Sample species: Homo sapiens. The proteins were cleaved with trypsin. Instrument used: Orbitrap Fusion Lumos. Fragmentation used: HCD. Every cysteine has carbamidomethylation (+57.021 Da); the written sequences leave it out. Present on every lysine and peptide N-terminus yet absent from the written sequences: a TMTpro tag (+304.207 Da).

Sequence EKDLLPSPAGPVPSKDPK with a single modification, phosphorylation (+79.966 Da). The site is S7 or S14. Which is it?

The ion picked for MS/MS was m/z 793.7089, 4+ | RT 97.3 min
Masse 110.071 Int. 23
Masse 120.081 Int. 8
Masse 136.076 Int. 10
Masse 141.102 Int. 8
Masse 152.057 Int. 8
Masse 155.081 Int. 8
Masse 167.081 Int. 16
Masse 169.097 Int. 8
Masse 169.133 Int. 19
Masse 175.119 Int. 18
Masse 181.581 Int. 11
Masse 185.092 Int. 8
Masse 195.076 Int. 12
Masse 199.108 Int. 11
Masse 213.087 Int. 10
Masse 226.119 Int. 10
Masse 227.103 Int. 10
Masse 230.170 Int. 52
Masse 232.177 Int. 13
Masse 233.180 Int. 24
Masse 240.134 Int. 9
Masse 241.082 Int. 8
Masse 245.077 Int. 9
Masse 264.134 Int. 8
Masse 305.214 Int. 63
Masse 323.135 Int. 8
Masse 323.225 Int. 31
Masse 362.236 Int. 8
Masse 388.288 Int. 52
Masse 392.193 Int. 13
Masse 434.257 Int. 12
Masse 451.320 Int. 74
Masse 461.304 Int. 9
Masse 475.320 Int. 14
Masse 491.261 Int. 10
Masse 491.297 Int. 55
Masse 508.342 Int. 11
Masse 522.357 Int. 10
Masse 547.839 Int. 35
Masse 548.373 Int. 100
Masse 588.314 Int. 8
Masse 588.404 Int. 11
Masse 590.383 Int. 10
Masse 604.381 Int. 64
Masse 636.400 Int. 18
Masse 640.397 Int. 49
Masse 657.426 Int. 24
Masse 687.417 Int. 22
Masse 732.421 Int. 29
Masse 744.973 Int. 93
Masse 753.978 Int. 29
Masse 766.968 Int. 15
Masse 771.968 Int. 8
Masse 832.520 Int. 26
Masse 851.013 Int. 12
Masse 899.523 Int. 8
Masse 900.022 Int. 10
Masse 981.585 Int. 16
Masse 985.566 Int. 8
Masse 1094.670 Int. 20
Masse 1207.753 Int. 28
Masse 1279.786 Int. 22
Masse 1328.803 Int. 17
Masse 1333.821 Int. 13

For y6++ at 640.397, y9++ at 766.968 and y6+ at 1279.786, S7 gives a match and placement on S14 gives none. Modified at S7: EKDLLPS[+79.9663]PAGPVPSKDPK.

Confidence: very high, 99%
Peak annotations:
m/z 548.373: y2+
m/z 451.320: y1+
m/z 604.381: b5++
m/z 305.214: whole tag
m/z 491.297: b3++
m/z 640.397: y6++
m/z 547.839: b4++
m/z 732.421: int PSKD
m/z 1207.753: b5+
m/z 687.417: b7-H3PO4++
m/z 1279.786: y6+
m/z 1094.670: b4+
m/z 981.585: b3+
m/z 766.968: y9++
m/z 434.257: b1+
m/z 851.013: y11++
m/z 226.119: int PAG